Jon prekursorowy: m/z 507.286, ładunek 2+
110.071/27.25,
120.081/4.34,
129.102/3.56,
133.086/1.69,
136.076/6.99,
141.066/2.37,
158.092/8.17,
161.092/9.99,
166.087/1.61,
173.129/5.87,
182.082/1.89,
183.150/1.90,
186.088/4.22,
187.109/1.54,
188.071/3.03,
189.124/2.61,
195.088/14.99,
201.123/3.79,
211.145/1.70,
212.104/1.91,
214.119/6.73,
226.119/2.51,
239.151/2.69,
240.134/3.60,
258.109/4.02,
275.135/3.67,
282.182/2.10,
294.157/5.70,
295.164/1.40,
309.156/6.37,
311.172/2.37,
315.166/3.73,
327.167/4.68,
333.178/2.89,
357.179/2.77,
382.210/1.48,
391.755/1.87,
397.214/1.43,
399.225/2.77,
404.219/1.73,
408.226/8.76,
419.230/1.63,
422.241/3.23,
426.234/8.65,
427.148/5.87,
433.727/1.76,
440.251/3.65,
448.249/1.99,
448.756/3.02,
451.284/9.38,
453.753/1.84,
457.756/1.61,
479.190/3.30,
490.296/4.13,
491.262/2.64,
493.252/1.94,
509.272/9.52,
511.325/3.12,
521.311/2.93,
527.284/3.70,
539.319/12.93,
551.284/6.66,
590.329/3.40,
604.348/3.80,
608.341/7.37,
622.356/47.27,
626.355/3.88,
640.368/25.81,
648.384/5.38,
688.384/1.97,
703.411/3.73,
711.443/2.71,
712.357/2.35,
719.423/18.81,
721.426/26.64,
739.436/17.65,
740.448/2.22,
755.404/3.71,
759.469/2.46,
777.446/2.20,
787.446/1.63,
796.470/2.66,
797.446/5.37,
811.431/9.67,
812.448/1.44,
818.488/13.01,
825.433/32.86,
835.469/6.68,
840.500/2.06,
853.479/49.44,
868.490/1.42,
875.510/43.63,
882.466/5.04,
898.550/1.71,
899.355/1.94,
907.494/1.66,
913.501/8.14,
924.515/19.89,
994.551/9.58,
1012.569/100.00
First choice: IPAGTVTVNAA (very high, 98%)
Intensity explained: 36% | Cleavages seen: 8 of 10 | Protein match: Transcription factor Sp1 (SP1, P08047) | Location: 511-521 | Species: Homo sapiens | Order not shown by the fragments: I1-P2, G4-T5
Assigned peaks: 161.092 (y2) | 183.150 (a2) | 211.145 (b2) | 226.119 (internal PAG) | 258.109 (y3-NH3) | 275.135 (y3) | 282.182 (b3) | 315.166 (internal TVN) | 327.167 (internal PAGT) | 357.179 (y4-NH3) | 422.241 (b5-H2O) | 426.234 (internal PAGTV) | 440.251 (b5) | 511.325 (a6) | 521.311 (b6-H2O) | 527.284 (internal PAGTVT) | 539.319 (b6) | 622.356 (b7-H2O) | 640.368 (b7) | 711.443 (a8) | 721.426 (b8-H2O) | 739.436 (b8) | 835.469 (b9-H2O) | 853.479 (b9) | 882.466 (y10-H2O) | 907.494 (b10-NH3) | 924.515 (b10)

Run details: Source species: Homo sapiens. Sample details: material: primary tumor tissue (colon); clinical group: colorectal adenocarcinoma; extract: HLA class I peptides (W6/32 immunoprecipitation). These peptides were analyzed without prior protease digestion. Instrument used: Orbitrap Ascend.